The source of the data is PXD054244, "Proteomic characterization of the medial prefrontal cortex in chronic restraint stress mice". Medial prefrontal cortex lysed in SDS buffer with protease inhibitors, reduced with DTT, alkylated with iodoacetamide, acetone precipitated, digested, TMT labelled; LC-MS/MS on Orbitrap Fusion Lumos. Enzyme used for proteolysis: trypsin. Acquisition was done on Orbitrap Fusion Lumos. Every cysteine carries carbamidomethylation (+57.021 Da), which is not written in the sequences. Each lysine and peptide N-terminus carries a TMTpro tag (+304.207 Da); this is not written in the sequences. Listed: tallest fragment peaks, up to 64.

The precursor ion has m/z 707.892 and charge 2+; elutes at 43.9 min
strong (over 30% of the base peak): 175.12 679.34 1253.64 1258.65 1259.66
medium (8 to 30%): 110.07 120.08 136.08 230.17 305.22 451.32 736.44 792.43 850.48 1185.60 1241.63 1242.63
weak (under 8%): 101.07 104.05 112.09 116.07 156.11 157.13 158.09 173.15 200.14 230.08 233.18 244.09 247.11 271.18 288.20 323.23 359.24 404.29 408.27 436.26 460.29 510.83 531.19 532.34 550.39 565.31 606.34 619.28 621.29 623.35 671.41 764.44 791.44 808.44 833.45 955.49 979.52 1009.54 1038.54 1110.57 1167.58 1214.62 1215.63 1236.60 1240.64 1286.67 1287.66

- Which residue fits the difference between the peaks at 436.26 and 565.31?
  The peaks are 129.05 apart, matching glutamate (E) with residue mass 129.04.

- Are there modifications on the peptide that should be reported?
  No, none to report.

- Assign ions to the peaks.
  175.12 = y1, 288.20 = y2, 359.24 = y3, 460.29 = y4, 623.35 = y5, 736.44 = y6, 850.48 = y7, 979.52 = y8, 436.26 = b1, 565.31 = b2, 679.34 = b3, 792.43 = b4, 955.49 = b5, 158.09 = y1-NH3, 271.18 = y2-NH3, 833.45 = y7-NH3, 1038.54 = b6-H2O, 408.27 = a1, 764.44 = a4, 104.05 = Imm-M, 112.09 = Imm-R-NH3, 136.08 = Imm-Y, 305.22 = cleaved tag

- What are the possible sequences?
  MENLYTALR
Confidence: near certain, 99%

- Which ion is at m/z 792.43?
  m/z 792.43 is assigned as b4, that is, the first 4 residues (MENL), charge 1+.